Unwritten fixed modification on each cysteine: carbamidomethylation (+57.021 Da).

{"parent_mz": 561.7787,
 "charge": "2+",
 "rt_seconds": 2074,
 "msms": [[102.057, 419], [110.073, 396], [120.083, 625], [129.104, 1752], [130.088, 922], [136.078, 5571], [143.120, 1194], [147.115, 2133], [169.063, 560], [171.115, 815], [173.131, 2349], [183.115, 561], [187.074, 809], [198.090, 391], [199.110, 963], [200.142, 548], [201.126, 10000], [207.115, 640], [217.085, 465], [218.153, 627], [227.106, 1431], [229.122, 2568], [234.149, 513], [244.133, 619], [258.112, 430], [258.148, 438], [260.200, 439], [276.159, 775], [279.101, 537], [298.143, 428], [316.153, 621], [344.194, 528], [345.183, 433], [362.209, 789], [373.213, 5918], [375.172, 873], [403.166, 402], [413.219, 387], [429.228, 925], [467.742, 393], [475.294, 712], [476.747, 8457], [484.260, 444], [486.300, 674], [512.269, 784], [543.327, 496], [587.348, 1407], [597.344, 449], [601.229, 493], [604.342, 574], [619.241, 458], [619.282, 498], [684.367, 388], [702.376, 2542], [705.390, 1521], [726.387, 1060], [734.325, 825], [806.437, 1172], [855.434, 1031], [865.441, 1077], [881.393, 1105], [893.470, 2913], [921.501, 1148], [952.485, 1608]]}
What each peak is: 147.115: y1 +K | 276.159: y2 +E | 373.213: y3 +P | 486.300: y4 +L | 587.348: y5 +T | 702.376: y6 +D | 865.441: y7 +Y | 187.074: b2 +EG | 258.112: b3 +A | 129.104: y1-H2O | 130.088: y1-NH3 | 258.148: y2-H2O | 684.367: y6-H2O | 169.063: b2-H2O | 403.166: b4-H2O | 619.241: b6-H2O | 102.057: a1 | 136.078: Imm-Y
Top candidate: EGAYDTLPEK
Est. probability: 99%
Mods: none; Calculated monoisotopic mass: 1121.5241 Da; Precursor error: +16.7 ppm; Cleavages seen: 8 of 9
Probably co-isolated: DLSTTEIQSK, 2+, precursor 561.30. Ions: 229.122: b2 | 234.149: y2 | 316.153: b3 | 362.209: y3 | 475.294: y4 | 604.342: y5 | 705.390: y6 | 806.437: y7 | 893.470: y8

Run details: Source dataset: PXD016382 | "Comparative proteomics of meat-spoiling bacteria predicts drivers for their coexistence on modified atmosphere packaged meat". The sample: material: bacterial cells; medium: meat simulation medium; time: exponential growth phase. The proteins underwent trypsin digestion. Note that the data were acquired on Q Exactive HF-X with HCD fragmentation.